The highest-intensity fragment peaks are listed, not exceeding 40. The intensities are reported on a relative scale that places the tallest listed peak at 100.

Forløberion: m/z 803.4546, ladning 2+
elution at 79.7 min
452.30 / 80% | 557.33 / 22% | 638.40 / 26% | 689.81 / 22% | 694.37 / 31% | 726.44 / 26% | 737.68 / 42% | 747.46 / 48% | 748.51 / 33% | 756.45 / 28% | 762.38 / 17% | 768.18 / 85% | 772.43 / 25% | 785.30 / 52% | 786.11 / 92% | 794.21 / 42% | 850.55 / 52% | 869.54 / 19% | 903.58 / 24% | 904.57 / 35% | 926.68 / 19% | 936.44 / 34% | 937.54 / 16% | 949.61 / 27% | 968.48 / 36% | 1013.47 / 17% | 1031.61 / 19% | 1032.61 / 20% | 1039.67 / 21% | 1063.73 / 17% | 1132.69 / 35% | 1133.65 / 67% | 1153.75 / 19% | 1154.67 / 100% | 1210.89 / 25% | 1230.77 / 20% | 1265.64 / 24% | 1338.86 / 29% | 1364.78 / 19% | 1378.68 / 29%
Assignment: MK(+8.01)QFNVLVADPISK(+8.01)
Confidence: confident
Close rivals: nothing close
Molecular formula: C60[13C]12H120N14[15N]4O20S; Precursor mass error: +1.0 ppm; Bonds covered: 11 of 13; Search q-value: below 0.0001; From protein: D-3-phosphoglycerate dehydrogenase (serA, A0A0H3KDB7); Position in protein: 1-14; Observed mass: 1604.895 Da; Order taken from the database: M1-K2, P11-I12
Peak identities: 1154.67 -> b10 | 452.30 -> y4 | 850.55 -> y8 | 794.21 -> prec-H2O^2 | 968.48 -> b8 | 1338.86 -> y12 | 756.45 -> b6 | 949.61 -> y9 | 726.44 -> b13^2 | 638.40 -> y6 | 1210.89 -> y11 | 1039.67 -> b9 | 869.54 -> b7 | 1364.78 -> b12 | 1063.73 -> y10

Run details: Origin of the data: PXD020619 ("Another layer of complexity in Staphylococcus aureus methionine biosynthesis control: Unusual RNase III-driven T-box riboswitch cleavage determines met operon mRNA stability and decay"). The sample was obtained from Staphylococcus aureus subsp. aureus str. Newman. The enzyme used for digestion was trypsin. Fragmented using CID. Fragment masses are of low resolution, good to about 0.5 m/z.